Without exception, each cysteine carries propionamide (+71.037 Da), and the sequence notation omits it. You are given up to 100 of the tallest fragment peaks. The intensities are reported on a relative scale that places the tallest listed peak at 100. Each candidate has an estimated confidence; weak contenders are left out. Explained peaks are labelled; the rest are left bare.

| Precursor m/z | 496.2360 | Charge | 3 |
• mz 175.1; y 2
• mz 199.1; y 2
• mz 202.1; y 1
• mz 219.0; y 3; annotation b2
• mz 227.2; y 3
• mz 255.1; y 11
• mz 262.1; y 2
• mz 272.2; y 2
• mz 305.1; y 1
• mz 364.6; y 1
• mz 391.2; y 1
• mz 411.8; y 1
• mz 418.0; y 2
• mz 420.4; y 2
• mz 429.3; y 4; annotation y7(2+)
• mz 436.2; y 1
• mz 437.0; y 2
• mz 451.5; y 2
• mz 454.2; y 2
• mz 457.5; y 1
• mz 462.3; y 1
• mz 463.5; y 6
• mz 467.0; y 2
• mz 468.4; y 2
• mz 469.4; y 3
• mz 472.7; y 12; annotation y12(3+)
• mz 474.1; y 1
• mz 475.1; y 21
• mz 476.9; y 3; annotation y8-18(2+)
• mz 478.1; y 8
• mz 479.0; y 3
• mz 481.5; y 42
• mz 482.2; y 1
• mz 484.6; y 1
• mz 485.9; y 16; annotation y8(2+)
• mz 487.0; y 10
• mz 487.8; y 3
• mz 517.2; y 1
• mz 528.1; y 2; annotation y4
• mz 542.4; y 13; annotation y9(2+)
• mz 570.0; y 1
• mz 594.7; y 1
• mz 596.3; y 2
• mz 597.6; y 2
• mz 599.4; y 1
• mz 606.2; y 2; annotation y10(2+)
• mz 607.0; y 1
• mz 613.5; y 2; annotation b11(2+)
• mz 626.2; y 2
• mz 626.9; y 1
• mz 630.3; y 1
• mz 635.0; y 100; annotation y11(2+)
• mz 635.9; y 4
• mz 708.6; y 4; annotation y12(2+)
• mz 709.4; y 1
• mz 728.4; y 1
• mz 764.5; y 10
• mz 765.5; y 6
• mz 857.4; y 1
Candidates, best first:
* AM(+15.99)GQILEEAHESR	0.99
Mods: oxidation on M2; Chemical formula: C60H99N19O23S; Calculated monoisotopic mass: 1485.6882 Da; Precursor mass error: -1.4 ppm; Bond coverage: 8 of 12; Neutral mass: 1485.686 Da; Residues whose order the peaks leave open: E7-A9, H10-E11, S12-R13

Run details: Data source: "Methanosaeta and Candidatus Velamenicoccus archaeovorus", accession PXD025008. The enzyme used for digestion was trypsin. Fragmentation by CID; spectra measured on LTQ Orbitrap Velos. Fragment tolerance: 0.5 m/z.